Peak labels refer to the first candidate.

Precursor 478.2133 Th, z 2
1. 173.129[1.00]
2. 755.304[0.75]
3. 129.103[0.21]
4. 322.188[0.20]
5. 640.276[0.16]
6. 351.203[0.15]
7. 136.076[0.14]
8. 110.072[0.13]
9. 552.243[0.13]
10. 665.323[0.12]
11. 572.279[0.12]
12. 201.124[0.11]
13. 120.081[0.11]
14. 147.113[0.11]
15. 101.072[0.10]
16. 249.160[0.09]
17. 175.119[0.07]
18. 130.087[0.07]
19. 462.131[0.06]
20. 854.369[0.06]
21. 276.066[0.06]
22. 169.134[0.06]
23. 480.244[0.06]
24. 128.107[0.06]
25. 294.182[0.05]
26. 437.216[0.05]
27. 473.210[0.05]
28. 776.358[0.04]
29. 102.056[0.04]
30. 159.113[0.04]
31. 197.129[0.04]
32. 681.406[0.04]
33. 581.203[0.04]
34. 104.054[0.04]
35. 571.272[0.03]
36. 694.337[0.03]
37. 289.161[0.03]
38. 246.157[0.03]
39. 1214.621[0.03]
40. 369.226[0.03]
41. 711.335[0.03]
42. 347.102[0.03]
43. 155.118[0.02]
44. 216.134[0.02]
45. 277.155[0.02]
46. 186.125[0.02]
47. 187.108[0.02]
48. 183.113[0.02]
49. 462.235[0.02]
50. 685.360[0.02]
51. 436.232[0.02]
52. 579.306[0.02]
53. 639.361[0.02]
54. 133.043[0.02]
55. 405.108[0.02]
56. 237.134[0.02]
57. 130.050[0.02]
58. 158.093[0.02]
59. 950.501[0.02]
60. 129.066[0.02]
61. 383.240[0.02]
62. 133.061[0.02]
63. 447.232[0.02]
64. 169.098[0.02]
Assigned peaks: y_1 147.113 | y_2 294.182 | y_3 351.203 | y_4 480.244 | y_5 640.276 | y_6 755.304 | y_7 854.369 | b_2 201.124 | y_1-H2O 129.103 | y_1-NH3 130.087 | y_2-NH3 277.155 | y_4-H2O 462.235 | b_2-H2O 183.113 | a_2 173.129 | int. DC(cam) 276.066 | int. C(cam)EG 347.102 | int. DC(cam)E 405.108 | int. DC(cam)EG 462.131 | imm. E 102.056 | imm. F 120.081 | imm. C(cam) 133.043
Peptide: TVDC(cam)EGFK
Certainty: almost certain, 99%
Mods: carbamidomethylation on C4
Molecular formula: C40H62N10O15S
Precursor mass error: +0.4 ppm
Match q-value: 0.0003
Residues whose order the peaks leave open: none

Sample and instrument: Organism of origin: Trypanosoma brucei. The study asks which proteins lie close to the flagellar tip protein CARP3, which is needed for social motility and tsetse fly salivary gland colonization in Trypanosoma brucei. Sample details: material: cells; time: bloodstream form. Proteolysis was carried out with trypsin. For these measurements the instrument was Q Exactive. Charge deconvolution was applied to those fragments whose charge was readable.